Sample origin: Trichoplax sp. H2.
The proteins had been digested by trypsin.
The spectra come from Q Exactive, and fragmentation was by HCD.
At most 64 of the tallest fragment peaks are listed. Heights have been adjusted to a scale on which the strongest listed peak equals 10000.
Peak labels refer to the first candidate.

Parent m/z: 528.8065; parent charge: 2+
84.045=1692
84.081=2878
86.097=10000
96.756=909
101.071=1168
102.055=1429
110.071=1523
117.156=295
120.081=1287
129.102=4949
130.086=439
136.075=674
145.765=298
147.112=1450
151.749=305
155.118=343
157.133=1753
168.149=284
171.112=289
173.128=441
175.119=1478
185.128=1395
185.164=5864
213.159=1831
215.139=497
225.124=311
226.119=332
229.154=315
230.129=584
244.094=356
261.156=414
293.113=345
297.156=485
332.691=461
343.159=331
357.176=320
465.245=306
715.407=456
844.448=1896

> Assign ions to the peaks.
147.112 (y1 +K) | 261.156 (y2 +N) | 715.407 (y6) | 844.448 (y7 +E) | 213.159 (b2 +VL) | 129.102 (y1-H2O) | 130.086 (y1-NH3) | 185.164 (a2) | 244.094 (internal EN) | 343.159 (internal ENV) | 357.176 (internal LEN) | 84.045 (imm E-H2O) | 84.081 (imm K-NH3) | 86.097 (imm L/I) | 101.071 (imm Q) | 102.055 (imm E)

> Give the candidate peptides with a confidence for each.
VLENVQLNK, 95%

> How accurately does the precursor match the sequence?
m/z (calc) = 528.8060; error = +0.9 ppm.